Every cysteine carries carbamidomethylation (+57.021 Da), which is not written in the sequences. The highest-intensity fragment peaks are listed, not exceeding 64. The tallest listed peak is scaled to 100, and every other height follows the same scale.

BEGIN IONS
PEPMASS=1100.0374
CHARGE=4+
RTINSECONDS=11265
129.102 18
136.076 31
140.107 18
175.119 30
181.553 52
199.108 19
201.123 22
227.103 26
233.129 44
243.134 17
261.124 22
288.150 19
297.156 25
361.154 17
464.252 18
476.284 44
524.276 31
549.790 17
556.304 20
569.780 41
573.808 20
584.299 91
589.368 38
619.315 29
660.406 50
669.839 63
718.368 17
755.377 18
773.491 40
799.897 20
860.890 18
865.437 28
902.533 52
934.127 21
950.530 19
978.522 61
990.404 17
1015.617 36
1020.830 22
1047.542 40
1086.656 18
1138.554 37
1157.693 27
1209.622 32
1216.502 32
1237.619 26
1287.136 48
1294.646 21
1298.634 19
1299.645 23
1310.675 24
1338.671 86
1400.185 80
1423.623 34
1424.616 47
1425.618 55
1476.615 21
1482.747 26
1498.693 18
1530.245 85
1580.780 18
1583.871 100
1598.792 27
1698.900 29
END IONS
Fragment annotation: 175.119 y(1), 476.284 y(4), 589.368 y(5), 660.406 y(6), 773.491 y(7), 902.533 y(8), 1015.617 y(9), 1086.656 y(10), 1157.693 y(11), 1583.871 y(15), 1698.900 y(16), 1287.136 y(23)++, 1400.185 y(25)++, 1530.245 y(27)++, 1580.780 y(28)++, 288.150 b(2), 584.299 b(5), 865.437 b(8), 978.522 b(9), 1138.554 b(10), 569.780 b(10)++, 1237.619 b(11), 619.315 b(11)++, 1338.671 b(12), 669.839 b(12)++, 718.368 b(13)++, 1598.792 b(14), 799.897 b(14)++, 556.304 a(5), 950.530 a(9), 1209.622 a(11), 1310.675 a(12), 199.108 internal TP, 201.123 internal SL, 227.103 internal PE, 233.129 internal PY-CO, 243.134 internal LE, 261.124 internal PY, 297.156 internal PQA, 361.154 internal SLC, 136.076 immonium Y
Ranked matches:
1. RMPQAPPSLCVTPYPEPSECSWKDPEAEAALELALSITR (prob. 99%)
Modifications: only the fixed ones | Precursor error: +0.6 ppm | Share of listed intensity explained: 72% | Backbone bonds with an ion: 21 of 38 | Source protein: Valine--tRNA ligase (VARS1, P26640) | Order not shown by the fragments: R1-M2, P3-A5, P6-S8, P15-E16, P17-K23, P25-E28, S36-T38

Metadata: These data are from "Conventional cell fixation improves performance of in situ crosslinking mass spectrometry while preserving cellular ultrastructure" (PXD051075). The study's record names Escherichia coli and Homo sapiens. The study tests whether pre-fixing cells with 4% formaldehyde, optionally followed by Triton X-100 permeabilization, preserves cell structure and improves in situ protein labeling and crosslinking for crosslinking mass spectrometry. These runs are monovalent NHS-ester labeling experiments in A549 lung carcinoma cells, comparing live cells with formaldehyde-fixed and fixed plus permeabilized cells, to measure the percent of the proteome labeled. The sample: strain: A549; material: cells; treatment: no fixation; dose: 1 mM labeling reagent; time: 30 min labeling; medium: Ham's F-12K with 10% FBS. The digesting enzyme was trypsin. Data were collected with HCD fragmentation on Orbitrap Eclipse.